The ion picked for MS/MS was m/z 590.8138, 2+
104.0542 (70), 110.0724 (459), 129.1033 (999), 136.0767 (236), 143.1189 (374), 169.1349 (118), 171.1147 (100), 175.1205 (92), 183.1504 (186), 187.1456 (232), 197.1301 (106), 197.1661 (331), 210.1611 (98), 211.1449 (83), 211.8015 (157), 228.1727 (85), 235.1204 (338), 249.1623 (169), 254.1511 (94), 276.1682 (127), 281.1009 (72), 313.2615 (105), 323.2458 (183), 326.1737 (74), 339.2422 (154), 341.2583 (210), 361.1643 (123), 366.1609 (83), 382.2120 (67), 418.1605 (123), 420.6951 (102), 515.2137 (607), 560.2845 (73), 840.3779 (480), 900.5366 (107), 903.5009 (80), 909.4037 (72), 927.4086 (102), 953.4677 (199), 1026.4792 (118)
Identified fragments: y2 at 281.1009; y3 at 418.1605; y4 at 515.2137; y7 at 840.3779; y7++ at 420.6951; y8 at 953.4677; b2 at 228.1727; b3 at 341.2583; b8 at 900.5366; b2-H2O at 210.1611; b2-NH3 at 211.1449; b3-H2O at 323.2458; a3 at 313.2615; PVE internal at 326.1737; PHM internal at 366.1609; PVEPH internal at 560.2845; imm. M at 104.0542; imm. H at 110.0724
Candidates: {"KVLPVEPHMM": "99%"}
PTMs: none | Calculated monoisotopic mass: 1179.6144 Da | Cleavages seen: 5 of 9 | From protein: Probable ATP-dependent helicase YpvA (ypvA, P50831) | Residues: 632-641 | Observed mass: 1179.613 Da

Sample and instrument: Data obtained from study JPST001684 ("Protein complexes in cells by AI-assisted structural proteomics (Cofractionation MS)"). Material from Bacillus subtilis subsp. subtilis str. 168 was analysed. Experimental condition: strain: 168. The protease here was trypsin. The mass spectrometer used for acquisition was Q Exactive.